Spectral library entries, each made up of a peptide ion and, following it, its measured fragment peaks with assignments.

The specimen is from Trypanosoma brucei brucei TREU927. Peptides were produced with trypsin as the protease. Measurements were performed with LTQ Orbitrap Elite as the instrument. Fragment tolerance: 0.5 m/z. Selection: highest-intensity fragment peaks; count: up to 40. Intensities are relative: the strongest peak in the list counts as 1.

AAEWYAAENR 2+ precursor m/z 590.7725
[
232.11 [0.06]
272.06 [0.21]
289.21 [0.22] = y2
316.14 [0.08]
362.31 [0.05] = y6^2
413.26 [0.07]
418.25 [0.32] = y3
430.21 [0.15] = a4
458.27 [0.27] = b4
474.56 [0.06]
475.26 [0.07]
489.25 [0.61] = y4
490.28 [0.09] = y4+i
502.28 [0.06]
510.61 [0.11]
511.56 [0.06]
519.72 [0.21] = y8^2
532.30 [0.14]
541.02 [0.08]
560.32 [1.00] = y5
561.40 [0.12] = y5+i
568.47 [0.15]
572.36 [0.07]
573.40 [0.15]
581.09 [0.16]
582.02 [0.50] = precursor-H2O^2
603.27 [0.11] = b5-H2O
621.32 [0.41] = b5
622.28 [0.08] = b5+i
692.35 [0.25] = b6
693.44 [0.10] = b6+i
705.37 [0.06] = y6-H2O
706.41 [0.07] = y6-NH3
723.40 [0.75] = y6
724.47 [0.16] = y6+i
763.40 [0.20] = b7
892.53 [0.13] = b8
909.50 [0.41] = y7
910.57 [0.13] = y7+i
1038.59 [0.08] = y8
]
How sure: 0.99

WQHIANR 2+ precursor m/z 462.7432
[
159.10 [0.11]
170.11 [0.02]
175.19 [0.02] = y1
187.10 [0.03]
204.07 [0.06]
223.15 [0.02]
251.20 [0.02]
289.17 [0.03] = y2
298.07 [0.31] = b2-NH3
299.12 [0.03]
305.67 [0.38] = y5^2
306.29 [0.05]
315.16 [0.19] = b2
316.22 [0.04]
360.25 [0.21] = y3
361.23 [0.09]
369.92 [0.02]
380.83 [0.07]
386.80 [0.05]
388.84 [0.02]
397.39 [0.03]
427.90 [0.02]
433.35 [0.02]
436.74 [0.03]
445.31 [0.47]
446.29 [0.05]
451.56 [0.02]
452.29 [0.09] = b3
453.47 [0.09]
454.38 [1.00]
473.28 [0.20] = y4
474.31 [0.04] = y4+i
528.84 [0.02]
537.36 [0.02] = a4
565.40 [0.08] = b4
593.38 [0.04] = y5-NH3
610.36 [0.71] = y5
611.37 [0.19] = y5+i
636.61 [0.02]
738.52 [0.04] = y6
]
How sure: 0.99